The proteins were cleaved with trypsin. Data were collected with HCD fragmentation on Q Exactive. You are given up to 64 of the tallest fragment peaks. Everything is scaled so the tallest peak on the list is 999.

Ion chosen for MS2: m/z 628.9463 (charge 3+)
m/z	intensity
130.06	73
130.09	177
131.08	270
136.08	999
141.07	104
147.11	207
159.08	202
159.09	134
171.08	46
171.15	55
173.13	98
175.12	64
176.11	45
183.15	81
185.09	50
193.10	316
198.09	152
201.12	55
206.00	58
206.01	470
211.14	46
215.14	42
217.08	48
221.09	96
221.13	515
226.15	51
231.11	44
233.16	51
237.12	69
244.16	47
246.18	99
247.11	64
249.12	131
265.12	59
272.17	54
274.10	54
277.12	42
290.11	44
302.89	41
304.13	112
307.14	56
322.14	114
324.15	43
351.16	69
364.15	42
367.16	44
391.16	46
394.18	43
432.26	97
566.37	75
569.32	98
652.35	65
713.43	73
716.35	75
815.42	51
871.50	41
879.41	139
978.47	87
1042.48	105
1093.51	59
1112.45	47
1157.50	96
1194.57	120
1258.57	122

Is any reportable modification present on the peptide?
Yes, list oxidation on M11.

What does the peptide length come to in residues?
15 amino acid residues.

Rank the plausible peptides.
ASGYTFTDYYM[Oxidation]HWVK
Estimated probability: 99%

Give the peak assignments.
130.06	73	?
130.09	177	y1-NH3
131.08	270	a2
136.08	999	imm. Y
141.07	104	b2-H2O
147.11	207	y1
159.08	202	b2
159.09	134	imm. W
171.08	46	?
171.15	55	?
173.13	98	?
175.12	64	?
176.11	45	?
183.15	81	?
185.09	50	?
193.10	316	int(GY-CO)
198.09	152	b3-H2O
201.12	55	?
206.00	58	?
206.01	470	?
211.14	46	?
215.14	42	?
217.08	48	int(TD)
221.09	96	int(GY)
221.13	515	int(TF-CO)
226.15	51	?
231.11	44	int(TF-H2O)
233.16	51	?
237.12	69	int(YT-CO)
244.16	47	?
246.18	99	y2
247.11	64	int(YT-H2O)
249.12	131	int(TF)
265.12	59	int(YT)
272.17	54	?
274.10	54	?
277.12	42	?
290.11	44	?
302.89	41	?
304.13	112	int(GYT-H2O)
307.14	56	?
322.14	114	int(GYT)
324.15	43	int(HW)
351.16	69	?
364.15	42	int(FTD)
367.16	44	?
391.16	46	?
394.18	43	?
432.26	97	y3
566.37	75	?
569.32	98	y4
652.35	65	y5-CH4SO
713.43	73	?
716.35	75	y5
815.42	51	y6-CH4SO
871.50	41	?
879.41	139	y6
978.47	87	y7-CH4SO
1042.48	105	y7
1093.51	59	y8-CH4SO
1112.45	47	?
1157.50	96	y8
1194.57	120	?
1258.57	122	?

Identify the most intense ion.
It is imm. Y at m/z 136.08: the immonium ion of tyrosine.

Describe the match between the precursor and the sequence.
Calculated m/z 628.9469 implies an error of -1.0 ppm.